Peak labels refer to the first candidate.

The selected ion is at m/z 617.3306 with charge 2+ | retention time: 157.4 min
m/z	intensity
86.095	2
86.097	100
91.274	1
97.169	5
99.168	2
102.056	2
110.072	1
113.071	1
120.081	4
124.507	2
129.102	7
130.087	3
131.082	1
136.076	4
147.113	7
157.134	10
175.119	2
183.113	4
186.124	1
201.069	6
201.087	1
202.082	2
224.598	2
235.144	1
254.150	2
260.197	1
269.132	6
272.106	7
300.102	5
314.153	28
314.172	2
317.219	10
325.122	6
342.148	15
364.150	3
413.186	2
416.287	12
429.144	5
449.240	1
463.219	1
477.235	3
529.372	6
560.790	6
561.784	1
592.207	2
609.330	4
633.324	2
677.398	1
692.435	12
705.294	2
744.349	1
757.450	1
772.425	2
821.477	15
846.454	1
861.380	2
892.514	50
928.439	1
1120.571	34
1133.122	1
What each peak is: y1 +K 147.113, y2 +L 260.197, y3 +G 317.219, y4 +V 416.287, y5 +I 529.372, y6 +Y 692.435, y7 +E 821.477, y8 +A 892.514, y9 +C(nem) 1120.571, y9++ 560.790, b2 +IC(nem) 342.148, b3 +A 413.186, b5 +EY 705.294, y1-H2O 129.102, y1-NH3 130.087, a2 314.153, int(AE) 201.087, int(C(nem)A-CO) 272.106, int(C(nem)A) 300.102, int(AEY) 364.150, int(C(nem)AE) 429.144, int(AEYI) 477.235, int(C(nem)AEY) 592.207, imm. L/I 86.097, imm. E 102.056, imm. Y 136.076
Peptide call: IC(nem)AEYIVGLK
Assignment confidence: near certain
Modifications: N-ethylmaleimide on C2 | Molecular formula: C57H92N12O16S | Mass error: -0.7 ppm | Source protein: Coatomer subunit alpha (alphaCOP, O77285) | Residues: 1066-1075 | Species: Drosophila melanogaster

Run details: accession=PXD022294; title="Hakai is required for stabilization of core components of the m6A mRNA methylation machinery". The sample material stems from Drosophila melanogaster. Sample conditions: strain: S2R+; material: cells; genotype: control knockdown (lacZ dsRNA). The digest was prepared with trypsin. Fragmentation: HCD; instrument: Q Exactive Plus.